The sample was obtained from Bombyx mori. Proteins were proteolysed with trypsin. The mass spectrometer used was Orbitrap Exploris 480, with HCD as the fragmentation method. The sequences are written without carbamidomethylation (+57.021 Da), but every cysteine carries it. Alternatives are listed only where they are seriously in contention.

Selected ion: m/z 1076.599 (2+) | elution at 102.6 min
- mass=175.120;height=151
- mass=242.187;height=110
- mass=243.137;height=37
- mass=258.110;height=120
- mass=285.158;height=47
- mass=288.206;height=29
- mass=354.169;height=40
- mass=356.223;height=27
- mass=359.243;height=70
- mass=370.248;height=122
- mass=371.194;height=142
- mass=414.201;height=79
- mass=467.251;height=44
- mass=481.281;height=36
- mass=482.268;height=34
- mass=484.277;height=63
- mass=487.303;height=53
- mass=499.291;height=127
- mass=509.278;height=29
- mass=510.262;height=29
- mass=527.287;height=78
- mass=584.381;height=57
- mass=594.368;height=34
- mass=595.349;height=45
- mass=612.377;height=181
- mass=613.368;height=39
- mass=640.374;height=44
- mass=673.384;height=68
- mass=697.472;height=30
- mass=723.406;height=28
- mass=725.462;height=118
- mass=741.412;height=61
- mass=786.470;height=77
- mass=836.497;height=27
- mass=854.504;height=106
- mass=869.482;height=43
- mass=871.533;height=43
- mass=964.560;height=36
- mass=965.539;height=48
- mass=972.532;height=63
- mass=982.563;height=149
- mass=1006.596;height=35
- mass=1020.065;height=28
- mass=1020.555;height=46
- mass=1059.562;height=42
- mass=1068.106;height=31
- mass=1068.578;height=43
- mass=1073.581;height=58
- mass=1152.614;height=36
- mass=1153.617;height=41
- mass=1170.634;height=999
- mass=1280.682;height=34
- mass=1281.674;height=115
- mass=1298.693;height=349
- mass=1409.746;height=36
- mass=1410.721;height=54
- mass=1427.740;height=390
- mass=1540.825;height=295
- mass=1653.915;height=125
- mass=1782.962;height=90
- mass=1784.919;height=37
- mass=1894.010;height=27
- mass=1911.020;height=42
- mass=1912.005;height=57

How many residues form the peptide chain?
18 residues in total.

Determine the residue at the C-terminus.
R = arginine.

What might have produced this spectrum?
IKQELLEQPTGELWQAIR, confident, 99%

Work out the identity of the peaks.
175.120 y1, 242.187 b2, 243.137 internal EL, 258.110 internal QE, 288.206 y2, 356.223 internal ELL, 359.243 y3, 370.248 b3, 371.194 internal QEL, 481.281 b4-H2O, 482.268 b4-NH3, 484.277 internal QELL, 487.303 y4, 499.291 b4, 584.381 a5, 594.368 b5-H2O, 595.349 b5-NH3, 612.377 b5, 673.384 y5, 725.462 b6, 786.470 y6, 836.497 b7-H2O, 854.504 b7, 964.560 b8-H2O, 965.539 b8-NH3, 972.532 y8, 982.563 b8, 1020.065 y17(2+), 1073.581 y9, 1152.614 y10-H2O, 1153.617 y10-NH3, 1170.634 y10, 1280.682 y11-H2O, 1281.674 y11-NH3, 1298.693 y11, 1410.721 y12-NH3, 1427.740 y12, 1540.825 y13, 1653.915 y14, 1782.962 y15, 1911.020 y16